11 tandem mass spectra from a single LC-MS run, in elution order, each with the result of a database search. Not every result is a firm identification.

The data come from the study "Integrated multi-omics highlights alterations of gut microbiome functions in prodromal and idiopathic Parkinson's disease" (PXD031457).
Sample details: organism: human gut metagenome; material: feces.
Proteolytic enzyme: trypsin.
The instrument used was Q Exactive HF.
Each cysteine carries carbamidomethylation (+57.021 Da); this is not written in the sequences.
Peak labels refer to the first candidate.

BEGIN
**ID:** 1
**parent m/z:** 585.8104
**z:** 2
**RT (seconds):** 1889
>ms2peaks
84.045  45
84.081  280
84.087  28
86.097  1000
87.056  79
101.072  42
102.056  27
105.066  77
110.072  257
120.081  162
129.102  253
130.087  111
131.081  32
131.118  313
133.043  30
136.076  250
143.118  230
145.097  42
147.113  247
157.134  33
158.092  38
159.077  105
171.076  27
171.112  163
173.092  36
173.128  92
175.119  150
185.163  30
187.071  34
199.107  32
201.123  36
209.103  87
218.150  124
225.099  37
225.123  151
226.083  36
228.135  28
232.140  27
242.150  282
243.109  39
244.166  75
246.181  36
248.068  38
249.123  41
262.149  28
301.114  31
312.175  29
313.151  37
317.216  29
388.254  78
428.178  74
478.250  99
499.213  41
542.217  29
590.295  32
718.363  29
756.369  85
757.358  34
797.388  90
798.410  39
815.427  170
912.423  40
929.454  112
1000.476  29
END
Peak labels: 86.097 = Imm-L/I; 242.150 = b2; 84.081 = Imm-K-NH3; 129.102 = y1-H2O; 147.113 = y1; 815.427 = y8; 225.123 = b2-NH3; 218.150 = y2; 929.454 = y9; 130.087 = y1-NH3; 87.056 = Imm-N; 388.254 = y4; 428.178 = internal PTND; 84.045 = Imm-Q-NH3; 101.072 = Imm-Q; 499.213 = internal PTNDA; 798.410 = y8-NH3; 313.151 = internal NPT; 201.123 = y2-NH3; 301.114 = internal NDA; 317.216 = y3; 718.363 = y7
ID: LQNPTNDAVAK
ID confidence: 95%
Also possible: n/a
Modified residues: none
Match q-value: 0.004

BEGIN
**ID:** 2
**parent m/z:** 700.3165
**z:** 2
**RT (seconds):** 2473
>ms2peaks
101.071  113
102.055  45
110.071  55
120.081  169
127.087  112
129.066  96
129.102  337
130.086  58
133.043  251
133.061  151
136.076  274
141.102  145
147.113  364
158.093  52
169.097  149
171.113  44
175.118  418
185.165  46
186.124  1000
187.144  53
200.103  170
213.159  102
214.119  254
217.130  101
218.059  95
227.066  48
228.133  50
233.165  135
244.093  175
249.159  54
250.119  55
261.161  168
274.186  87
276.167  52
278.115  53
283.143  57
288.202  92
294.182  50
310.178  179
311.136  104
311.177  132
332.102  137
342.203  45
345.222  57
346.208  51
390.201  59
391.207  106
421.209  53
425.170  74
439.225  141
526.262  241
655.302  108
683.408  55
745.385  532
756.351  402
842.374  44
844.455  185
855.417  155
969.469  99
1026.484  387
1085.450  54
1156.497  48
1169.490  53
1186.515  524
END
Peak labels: none
ID: not identified

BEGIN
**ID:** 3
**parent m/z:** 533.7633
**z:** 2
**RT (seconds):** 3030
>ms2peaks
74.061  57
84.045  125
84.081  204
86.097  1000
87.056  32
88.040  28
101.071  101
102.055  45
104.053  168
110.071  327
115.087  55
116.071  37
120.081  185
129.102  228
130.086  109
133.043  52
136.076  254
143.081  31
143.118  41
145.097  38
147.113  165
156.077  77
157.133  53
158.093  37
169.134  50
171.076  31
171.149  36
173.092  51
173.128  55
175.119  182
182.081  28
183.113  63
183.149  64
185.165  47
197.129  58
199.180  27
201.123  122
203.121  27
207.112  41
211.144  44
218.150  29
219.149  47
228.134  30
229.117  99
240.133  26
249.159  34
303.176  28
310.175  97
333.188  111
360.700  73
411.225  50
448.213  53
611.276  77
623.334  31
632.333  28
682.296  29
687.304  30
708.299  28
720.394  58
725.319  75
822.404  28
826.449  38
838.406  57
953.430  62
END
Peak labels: 86.097 = Imm-L/I; 136.076 = Imm-Y; 175.119 = y1; 201.123 = a2; 333.188 = y3; 229.117 = b2; 611.276 = y5; 725.319 = y6; 953.430 = y8; 838.406 = y7; 448.213 = y4; 158.093 = y1-NH3; 87.056 = Imm-N; 88.040 = Imm-D; 708.299 = y6-NH3
ID: IDLNYDSAR
ID confidence: 98%
Also possible: n/a
Modified residues: none
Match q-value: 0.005

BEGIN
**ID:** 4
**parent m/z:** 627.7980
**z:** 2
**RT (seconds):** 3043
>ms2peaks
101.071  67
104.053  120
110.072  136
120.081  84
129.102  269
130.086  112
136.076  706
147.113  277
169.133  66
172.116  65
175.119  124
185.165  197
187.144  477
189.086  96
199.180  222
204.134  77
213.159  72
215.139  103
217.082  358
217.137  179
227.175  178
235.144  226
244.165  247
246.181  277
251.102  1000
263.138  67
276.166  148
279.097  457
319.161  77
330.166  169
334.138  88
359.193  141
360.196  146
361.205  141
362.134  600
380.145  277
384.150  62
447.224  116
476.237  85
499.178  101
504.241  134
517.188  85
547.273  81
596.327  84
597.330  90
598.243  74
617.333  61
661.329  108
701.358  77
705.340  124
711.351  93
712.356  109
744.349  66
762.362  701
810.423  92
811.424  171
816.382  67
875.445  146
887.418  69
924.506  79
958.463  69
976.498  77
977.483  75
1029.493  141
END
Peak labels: 251.102 = a2; 136.076 = Imm-Y; 762.362 = y8; 362.134 = b3-H2O; 187.144 = internal TI-CO; 279.097 = b2; 147.113 = y1; 380.145 = b3; 129.102 = y1-H2O; 330.166 = y3-NH3; 875.445 = y9; 705.340 = y7; 130.086 = y1-NH3; 215.139 = internal TI; 547.273 = y5; 976.498 = y10; 744.349 = y8-H2O
ID: DYTIGGTEAEAK
ID confidence: 95%
Also possible: n/a
Modified residues: none
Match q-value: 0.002

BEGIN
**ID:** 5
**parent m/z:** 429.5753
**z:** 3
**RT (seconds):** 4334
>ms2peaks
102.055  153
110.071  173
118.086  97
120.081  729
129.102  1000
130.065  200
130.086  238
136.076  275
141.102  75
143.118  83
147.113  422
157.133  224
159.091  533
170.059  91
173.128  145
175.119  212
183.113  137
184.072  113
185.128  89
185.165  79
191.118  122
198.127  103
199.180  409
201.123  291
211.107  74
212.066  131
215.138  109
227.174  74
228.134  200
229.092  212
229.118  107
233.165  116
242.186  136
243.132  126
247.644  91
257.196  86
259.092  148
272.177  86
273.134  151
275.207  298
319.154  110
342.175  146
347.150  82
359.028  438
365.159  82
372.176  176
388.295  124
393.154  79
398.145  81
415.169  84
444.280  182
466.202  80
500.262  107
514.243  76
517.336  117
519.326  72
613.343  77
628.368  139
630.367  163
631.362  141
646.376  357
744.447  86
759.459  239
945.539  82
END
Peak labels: 129.102 = y1-H2O; 159.091 = Imm-W; 147.113 = y1; 646.376 = y5; 275.207 = y2; 759.459 = y6; 130.086 = y1-NH3; 228.134 = b2; 372.176 = internal IEE; 102.055 = Imm-E; 342.175 = b3; 628.368 = y5-H2O; 388.295 = y3; 517.336 = y4; 257.196 = y2-H2O; 415.169 = internal NNW; 945.539 = y7; 211.107 = b2-NH3
ID: INNWIEEIKK
ID confidence: 99%
Also possible: n/a
Modified residues: none
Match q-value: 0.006

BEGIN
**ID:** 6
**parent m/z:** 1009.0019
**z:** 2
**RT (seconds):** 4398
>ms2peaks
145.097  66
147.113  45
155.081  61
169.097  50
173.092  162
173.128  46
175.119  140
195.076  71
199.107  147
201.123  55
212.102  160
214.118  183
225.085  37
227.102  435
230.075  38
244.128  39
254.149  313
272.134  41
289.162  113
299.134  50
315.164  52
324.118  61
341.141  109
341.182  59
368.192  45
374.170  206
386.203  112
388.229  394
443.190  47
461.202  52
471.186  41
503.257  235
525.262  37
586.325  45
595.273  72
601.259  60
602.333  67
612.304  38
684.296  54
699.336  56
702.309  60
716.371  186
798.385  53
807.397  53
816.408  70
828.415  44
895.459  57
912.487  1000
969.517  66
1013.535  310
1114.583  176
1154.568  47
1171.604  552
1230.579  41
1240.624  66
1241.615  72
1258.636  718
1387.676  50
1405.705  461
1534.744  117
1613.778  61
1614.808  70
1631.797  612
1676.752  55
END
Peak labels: none
ID: no confident match

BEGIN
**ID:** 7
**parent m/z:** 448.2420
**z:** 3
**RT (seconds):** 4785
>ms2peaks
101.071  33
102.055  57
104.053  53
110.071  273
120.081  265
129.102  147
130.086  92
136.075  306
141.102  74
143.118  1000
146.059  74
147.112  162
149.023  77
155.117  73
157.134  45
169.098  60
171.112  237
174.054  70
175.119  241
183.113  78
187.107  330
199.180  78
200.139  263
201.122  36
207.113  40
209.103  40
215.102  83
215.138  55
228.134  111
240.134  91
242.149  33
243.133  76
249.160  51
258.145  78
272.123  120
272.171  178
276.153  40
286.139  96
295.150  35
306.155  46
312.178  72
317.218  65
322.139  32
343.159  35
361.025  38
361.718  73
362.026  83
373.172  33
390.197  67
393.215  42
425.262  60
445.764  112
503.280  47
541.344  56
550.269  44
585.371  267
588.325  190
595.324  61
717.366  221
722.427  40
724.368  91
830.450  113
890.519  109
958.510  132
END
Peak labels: none
ID: unknown

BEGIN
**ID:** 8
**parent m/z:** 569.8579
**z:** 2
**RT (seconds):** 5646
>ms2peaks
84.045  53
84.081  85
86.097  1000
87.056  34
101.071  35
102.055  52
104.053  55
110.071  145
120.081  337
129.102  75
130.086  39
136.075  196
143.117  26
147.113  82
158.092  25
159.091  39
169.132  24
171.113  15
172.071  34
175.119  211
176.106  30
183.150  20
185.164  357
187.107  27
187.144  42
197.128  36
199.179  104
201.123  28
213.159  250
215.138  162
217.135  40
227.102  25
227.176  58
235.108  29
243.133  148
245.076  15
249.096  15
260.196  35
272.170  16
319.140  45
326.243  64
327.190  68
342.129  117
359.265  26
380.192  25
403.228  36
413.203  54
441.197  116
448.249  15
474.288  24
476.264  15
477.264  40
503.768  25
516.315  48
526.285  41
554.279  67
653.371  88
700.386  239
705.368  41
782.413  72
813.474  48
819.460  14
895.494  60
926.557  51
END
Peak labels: 86.097 = Imm-L/I; 185.164 = a2; 213.159 = b2; 700.386 = y6; 342.129 = internal PED; 441.197 = internal PEDV; 199.179 = internal II-CO; 84.081 = Imm-K-NH3; 147.113 = y1; 129.102 = y1-H2O; 554.279 = internal PEDVL; 326.243 = b3; 227.176 = internal II; 84.045 = Imm-E-H2O; 102.055 = Imm-E; 926.557 = y8; 813.474 = y7; 130.086 = y1-NH3; 260.196 = y2; 359.265 = y3; 227.102 = internal PE; 474.288 = y4; 245.076 = internal ED
ID: VIIIPEDVLK
ID confidence: 95%
Also possible: n/a
Modified residues: none
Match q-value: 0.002

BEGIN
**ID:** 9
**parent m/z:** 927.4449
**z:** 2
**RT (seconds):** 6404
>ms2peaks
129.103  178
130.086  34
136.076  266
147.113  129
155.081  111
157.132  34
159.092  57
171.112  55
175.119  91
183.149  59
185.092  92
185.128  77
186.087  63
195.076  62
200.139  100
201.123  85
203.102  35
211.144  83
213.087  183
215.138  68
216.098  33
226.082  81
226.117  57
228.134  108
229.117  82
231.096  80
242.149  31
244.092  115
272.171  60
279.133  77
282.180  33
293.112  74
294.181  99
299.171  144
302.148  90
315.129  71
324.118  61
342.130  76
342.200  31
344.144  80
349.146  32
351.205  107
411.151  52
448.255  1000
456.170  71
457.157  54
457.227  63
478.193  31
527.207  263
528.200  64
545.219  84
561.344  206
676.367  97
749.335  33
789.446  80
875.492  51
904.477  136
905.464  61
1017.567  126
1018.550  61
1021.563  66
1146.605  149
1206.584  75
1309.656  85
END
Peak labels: none
ID: unknown

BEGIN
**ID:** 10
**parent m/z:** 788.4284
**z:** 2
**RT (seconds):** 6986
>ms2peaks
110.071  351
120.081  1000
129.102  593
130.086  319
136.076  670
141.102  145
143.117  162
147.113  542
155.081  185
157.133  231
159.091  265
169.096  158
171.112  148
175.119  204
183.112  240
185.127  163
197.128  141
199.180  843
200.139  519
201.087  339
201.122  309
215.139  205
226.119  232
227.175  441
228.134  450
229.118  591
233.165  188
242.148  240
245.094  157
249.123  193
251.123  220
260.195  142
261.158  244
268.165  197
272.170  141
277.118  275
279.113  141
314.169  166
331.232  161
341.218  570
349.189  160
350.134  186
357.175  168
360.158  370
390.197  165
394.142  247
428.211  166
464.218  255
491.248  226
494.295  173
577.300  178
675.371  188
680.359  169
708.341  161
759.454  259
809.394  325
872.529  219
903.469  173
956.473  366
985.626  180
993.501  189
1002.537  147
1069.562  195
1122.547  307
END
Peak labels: 199.180 = a2; 129.102 = y1-H2O; 341.218 = b3; 147.113 = y1; 227.175 = b2; 110.071 = Imm-H; 809.394 = y7; 130.086 = y1-NH3; 357.175 = internal INE; 314.169 = internal EAI; 428.211 = internal INEA
ID: LINEAILETTHHGK
ID confidence: 30%
Also possible: n/a

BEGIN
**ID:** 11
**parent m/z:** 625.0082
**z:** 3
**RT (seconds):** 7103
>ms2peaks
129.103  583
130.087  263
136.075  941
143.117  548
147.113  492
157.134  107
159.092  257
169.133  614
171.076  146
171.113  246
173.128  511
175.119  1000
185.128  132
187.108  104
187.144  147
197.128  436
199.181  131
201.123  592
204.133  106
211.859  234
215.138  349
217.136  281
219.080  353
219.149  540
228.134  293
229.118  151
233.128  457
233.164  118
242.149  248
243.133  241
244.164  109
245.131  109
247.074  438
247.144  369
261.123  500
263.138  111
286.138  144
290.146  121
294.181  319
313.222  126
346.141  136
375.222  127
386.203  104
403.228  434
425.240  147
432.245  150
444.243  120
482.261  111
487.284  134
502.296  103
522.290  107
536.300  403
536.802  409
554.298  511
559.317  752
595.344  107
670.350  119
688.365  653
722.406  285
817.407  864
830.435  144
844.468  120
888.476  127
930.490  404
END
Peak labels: 175.119 = y1; 817.407 = y7; 559.317 = y5; 688.365 = y6; 219.149 = a2; 403.228 = y3; 930.490 = y8; 247.144 = b2; 228.134 = internal IGG; 242.149 = internal GIA; 286.138 = internal DGL; 830.435 = b9; 290.146 = y2; 670.350 = y6-H2O; 522.290 = y9 2+; 386.203 = y3-NH3; 502.296 = y4
ID: VFIGGIADGLLEEGVLDR
ID confidence: 99%
Also possible: n/a
Modified residues: none
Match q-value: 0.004